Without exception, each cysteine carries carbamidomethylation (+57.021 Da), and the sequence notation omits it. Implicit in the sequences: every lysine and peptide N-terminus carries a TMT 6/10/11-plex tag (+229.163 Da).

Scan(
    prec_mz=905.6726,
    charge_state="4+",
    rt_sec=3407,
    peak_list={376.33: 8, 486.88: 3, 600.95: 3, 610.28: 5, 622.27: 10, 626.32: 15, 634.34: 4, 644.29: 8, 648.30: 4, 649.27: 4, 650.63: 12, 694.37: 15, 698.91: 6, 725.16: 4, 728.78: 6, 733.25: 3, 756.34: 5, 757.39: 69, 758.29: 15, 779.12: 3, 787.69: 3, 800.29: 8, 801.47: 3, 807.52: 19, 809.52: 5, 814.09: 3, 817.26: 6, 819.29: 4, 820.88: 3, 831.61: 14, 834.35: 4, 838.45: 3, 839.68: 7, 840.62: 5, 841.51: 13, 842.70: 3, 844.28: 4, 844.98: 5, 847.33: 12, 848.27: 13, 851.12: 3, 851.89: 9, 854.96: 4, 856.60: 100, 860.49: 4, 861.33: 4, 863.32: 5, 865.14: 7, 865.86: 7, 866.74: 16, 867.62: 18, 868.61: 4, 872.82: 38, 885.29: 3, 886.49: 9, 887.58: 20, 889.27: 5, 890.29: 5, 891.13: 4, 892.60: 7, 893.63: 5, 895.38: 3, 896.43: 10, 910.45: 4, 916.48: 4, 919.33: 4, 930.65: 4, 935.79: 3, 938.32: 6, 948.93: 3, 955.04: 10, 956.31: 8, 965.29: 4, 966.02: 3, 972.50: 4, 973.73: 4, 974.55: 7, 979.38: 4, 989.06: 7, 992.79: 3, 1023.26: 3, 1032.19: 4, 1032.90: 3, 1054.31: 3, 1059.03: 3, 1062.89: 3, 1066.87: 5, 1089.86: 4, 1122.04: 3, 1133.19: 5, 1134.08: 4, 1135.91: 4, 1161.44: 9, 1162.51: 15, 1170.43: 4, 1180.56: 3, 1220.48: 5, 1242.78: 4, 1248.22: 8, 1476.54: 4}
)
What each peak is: y1 376.33 | y3 610.28 | y5 885.29 | y6 972.50 | y9^2 622.27 | y10^2 650.63 | y11^2 694.37 | y16^2 989.06 | y21^2 1220.48 | b4 644.29 | y15-18^2 896.43 | b4-18 626.32 | b9-18 1162.51 | y4 or b5 757.39 | b15-98^2 or y14^2 856.60
Peptide candidates:
* DSLVLPPTQSSSDSS(ph)PPEVSGPSSSQM(ox)SM(ox)K (0.55)
* DSLVLPPTQSSSDS(ph)SPPEVSGPSSSQM(ox)SM(ox)K (0.20)
* DSLVLPPTQSS(ph)SDSSPPEVSGPSSSQM(ox)SM(ox)K (0.05)
* DSLVLPPTQSSS(ph)DSSPPEVSGPSSSQM(ox)SM(ox)K (0.05)
Same sequence; the site is what is uncertain.
Measured neutral mass: 3618.661 Da

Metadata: This sample is of Homo sapiens origin. The sample: strain: HEK293T; material: cells; extract: phosphopeptide enrichment (Fe-NTA); fraction: 6. Enzymatic digestion was performed using trypsin. Spectra were acquired by CID fragmentation; the instrument was Orbitrap Fusion Lumos. Expect fragment mass errors of up to 0.5 m/z.